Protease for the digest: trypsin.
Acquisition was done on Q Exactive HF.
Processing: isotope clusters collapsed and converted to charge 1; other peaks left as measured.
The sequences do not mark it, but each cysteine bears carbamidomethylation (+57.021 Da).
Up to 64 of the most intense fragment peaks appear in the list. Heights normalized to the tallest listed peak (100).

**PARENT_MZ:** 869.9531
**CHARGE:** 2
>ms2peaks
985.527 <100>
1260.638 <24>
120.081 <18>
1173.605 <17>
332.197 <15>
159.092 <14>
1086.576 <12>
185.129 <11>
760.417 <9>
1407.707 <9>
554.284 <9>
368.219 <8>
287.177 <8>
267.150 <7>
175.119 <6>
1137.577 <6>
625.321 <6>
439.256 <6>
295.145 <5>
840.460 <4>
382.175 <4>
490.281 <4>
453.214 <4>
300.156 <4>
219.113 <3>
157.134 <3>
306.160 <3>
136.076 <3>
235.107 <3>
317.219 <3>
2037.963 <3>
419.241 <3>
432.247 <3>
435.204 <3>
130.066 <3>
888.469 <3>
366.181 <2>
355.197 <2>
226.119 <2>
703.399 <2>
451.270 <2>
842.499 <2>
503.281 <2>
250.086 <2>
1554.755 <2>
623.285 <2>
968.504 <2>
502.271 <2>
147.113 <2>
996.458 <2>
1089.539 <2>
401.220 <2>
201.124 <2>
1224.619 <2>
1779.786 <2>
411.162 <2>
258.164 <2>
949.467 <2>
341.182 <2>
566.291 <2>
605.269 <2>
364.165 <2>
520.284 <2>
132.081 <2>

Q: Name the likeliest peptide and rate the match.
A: IAFFSSTPQGGGVALMR
Conf.: confident

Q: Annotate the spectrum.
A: 175.119 y1 +R, 306.160 y2 +M, 419.241 y3 +L, 490.281 y4 +A, 703.399 y7 +GGV, 760.417 y8 +G, 888.469 y9 +Q, 985.527 y10 +P, 1086.576 y11 +T, 1173.605 y12 +S, 1260.638 y13 +S, 1407.707 y14 +F, 185.129 b2 +IA, 332.197 b3 +F, 968.504 y10-NH3, 157.134 a2, 219.113 internal-AF, 226.119 internal-PQ, 235.107 internal-FS, 267.150 internal-FF-CO, 295.145 internal-FF, 364.165 internal-FFS-H2O, 366.181 internal-AFF, 382.175 internal-FFS, 453.214 internal-AFFS, 120.081 imm(F)

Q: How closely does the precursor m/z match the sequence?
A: Taking 869.9509 as the calculated m/z, the error equals +2.5 ppm.

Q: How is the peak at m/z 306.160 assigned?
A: m/z 306.160 = y2; the last 2 residues (MR), charge 1+.